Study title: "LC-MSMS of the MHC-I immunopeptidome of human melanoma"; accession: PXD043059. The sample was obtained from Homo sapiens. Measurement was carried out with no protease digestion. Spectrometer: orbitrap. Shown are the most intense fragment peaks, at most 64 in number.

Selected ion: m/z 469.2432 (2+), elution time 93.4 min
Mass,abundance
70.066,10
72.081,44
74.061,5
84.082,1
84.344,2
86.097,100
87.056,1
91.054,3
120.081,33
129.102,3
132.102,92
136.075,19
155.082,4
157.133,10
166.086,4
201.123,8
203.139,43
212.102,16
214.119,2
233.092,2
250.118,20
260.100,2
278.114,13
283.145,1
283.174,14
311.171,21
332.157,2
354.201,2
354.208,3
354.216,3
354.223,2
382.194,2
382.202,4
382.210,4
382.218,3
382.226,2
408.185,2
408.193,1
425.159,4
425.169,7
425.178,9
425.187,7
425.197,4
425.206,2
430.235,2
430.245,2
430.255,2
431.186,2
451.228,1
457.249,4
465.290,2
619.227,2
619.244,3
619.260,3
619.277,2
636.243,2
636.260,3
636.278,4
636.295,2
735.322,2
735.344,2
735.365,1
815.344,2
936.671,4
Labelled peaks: 132.102 -> y1 +L, 203.139 -> y2 +A, 278.114 -> b2 +NY, 425.178 -> b3 +F, 636.278 -> b6 +PGG, 735.344 -> b7 +V, 260.100 -> b2-H2O, 619.244 -> b6-NH3, 87.056 -> a1, 250.118 -> a2, 155.082 -> int PG, 212.102 -> int PGG, 214.119 -> int GGV, 311.171 -> int PGGV, 382.210 -> int PGGVA, 408.193 -> int YFP, 70.066 -> P immonium, 72.081 -> V immonium, 86.097 -> L/I immonium, 120.081 -> F immonium, 136.075 -> Y immonium
Likeliest peptide: NYFPGGVAL
Confidence in the match: 98%
Close rivals: none
Modified residues: none; Chemical formula: C45H64N10O12; Monoisotopic mass: 936.4705 Da; Error: +1.4 ppm; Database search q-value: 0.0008; Taxon: Homo sapiens; Measured neutral mass: 936.472 Da